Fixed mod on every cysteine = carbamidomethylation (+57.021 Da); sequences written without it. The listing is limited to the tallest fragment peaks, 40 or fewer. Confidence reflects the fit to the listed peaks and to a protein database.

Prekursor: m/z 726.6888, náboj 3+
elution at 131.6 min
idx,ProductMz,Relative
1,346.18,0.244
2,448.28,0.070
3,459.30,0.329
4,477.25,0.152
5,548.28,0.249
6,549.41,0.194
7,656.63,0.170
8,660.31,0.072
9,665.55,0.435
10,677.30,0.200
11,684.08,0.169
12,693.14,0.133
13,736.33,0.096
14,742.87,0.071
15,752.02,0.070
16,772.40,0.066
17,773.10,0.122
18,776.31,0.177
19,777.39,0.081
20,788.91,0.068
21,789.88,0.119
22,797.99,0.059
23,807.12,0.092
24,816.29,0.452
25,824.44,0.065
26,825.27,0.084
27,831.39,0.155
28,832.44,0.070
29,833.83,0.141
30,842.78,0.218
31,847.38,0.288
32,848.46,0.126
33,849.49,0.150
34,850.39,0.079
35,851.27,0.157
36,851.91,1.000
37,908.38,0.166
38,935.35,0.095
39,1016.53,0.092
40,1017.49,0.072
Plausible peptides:
1) (+42.01)-SFSLASTLPAWQAVQTHYE [0.99]
Mods: acetylation on the N-terminus; Formula: C100H144N24O31; Calculated mass: 2177.0429 Da; Error: +0.8 ppm; Intensity explained: 68%; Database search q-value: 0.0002; Protein: Glucose-6-phosphate isomerase (pgi1, P78917); Position in protein: 2-20; Taxon: Schizosaccharomyces pombe; Neutral mass: 2177.045 Da; Order not fixed by the main ion series: S1-S3, P9-Q12, Q15-T16, H17-E19
Peaks accounted for: y_15²⁺ 851.91 | y_14²⁺ 816.29 | y_11²⁺ 665.55 | b_4-H2O 459.30 | y_7 847.38 | b_5 548.28 | b_3-H2O 346.18 | y_5 677.30 | y_6 776.31 | y_16²⁺ 908.38 | b_8-H2O 831.39 | b_4 477.25 | b_8 849.49 | y_7+i 848.46 | b_7 736.33 | y_6+i 777.39 | b_8+i 850.39 | y_5-NH3 660.31 | b_8-H2O+i 832.44 | y_3 448.28 | y_13²⁺ 772.40

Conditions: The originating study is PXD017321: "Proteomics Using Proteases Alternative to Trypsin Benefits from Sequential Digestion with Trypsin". Taxonomy: Schizosaccharomyces pombe OY26. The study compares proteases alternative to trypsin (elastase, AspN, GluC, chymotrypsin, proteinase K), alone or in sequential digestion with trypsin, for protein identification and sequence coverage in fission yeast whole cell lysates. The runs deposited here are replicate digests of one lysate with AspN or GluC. Recorded for this sample: strain: oy26; material: whole cell lysate; extract: in-gel digest with GluC. Enzyme: Glu-C. The peptide ions were fragmented by CID; the mass spectrometer was LTQ Orbitrap Elite. Fragment tolerance: 0.5 m/z.